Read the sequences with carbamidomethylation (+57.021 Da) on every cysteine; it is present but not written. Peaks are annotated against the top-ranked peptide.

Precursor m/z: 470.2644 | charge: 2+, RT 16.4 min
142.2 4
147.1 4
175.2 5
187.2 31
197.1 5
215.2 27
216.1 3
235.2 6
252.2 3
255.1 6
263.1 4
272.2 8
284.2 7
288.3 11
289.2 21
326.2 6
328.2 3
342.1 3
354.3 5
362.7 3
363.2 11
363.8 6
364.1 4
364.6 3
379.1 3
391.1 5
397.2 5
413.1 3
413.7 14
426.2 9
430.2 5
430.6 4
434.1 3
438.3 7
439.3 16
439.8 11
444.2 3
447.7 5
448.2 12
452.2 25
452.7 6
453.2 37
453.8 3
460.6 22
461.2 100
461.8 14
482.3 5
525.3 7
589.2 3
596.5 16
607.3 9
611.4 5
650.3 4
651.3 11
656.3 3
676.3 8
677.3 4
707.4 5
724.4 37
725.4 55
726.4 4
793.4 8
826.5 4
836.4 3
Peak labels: y1 +K (147.1), y2 +H (284.2), y5 +AQI (596.5), y6 +E (725.4), y6++ (363.2), y7 +T (826.5), y7++ (413.7), b2 +LT (215.2), b6 (656.3), b7 +H (793.4), y6-H2O (707.4), b2-H2O (197.1), b3-H2O (326.2), a2 (187.2), prec-H2O++ (461.2), y6 M+1 (726.4)
Top candidate: LTEAQIHK (confidence 99%)
Modified residues: none | Monoisotopic mass: 938.5185 Da | Mass error: -4.6 ppm | Share of listed intensity explained: 43% | Bond coverage: 5 of 7 | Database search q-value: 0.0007 | From protein: NAD(P)(+)--arginine ADP-ribosyltransferase (AB1Y20_016448, A0AB34IFX3) | Order not shown by the fragments: A4-I6

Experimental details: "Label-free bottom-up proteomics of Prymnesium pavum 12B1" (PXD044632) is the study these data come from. Origin (species): Prymnesium parvum. The enzyme used for digestion was trypsin. Instrument used: Orbitrap Fusion. Fragmentation used: CID. Expect fragment mass errors of up to 0.5 m/z.